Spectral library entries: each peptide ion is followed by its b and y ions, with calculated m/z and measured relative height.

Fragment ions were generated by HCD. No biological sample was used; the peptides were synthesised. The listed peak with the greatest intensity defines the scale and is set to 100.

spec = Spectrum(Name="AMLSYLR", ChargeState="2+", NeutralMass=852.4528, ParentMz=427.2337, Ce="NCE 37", mass_to_charge=[175.119, 203.085, 288.203, 451.266, 538.298, 651.382, 782.423], intensity=[49, 27, 8, 18, 95, 100, 7], ion=["y1", "b2", "y2", "y3", "y4", "y5", "y6"])

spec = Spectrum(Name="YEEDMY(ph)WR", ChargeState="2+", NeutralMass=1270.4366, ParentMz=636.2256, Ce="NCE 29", mass_to_charge=[175.119, 293.113, 361.198, 368.138, 422.156, 425.651, 537.183, 604.228, 735.268, 850.295, 979.338, 1108.380], intensity=[20, 63, 18, 5, 7, 4, 5, 40, 48, 62, 100, 23], ion=["y1", "b2", "y2", "y4++", "b3", "y5++", "b4", "y3", "y4", "y5", "y6", "y7"])

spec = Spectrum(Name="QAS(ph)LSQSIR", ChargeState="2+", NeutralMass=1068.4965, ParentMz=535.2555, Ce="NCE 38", mass_to_charge=[175.119, 200.103, 288.203, 367.101, 375.235, 503.294, 590.326, 703.410, 870.408], intensity=[38, 4, 7, 2, 24, 26, 100, 17, 2], ion=["y1", "b2", "y2", "b3", "y3", "y4", "y5", "y6", "y7"])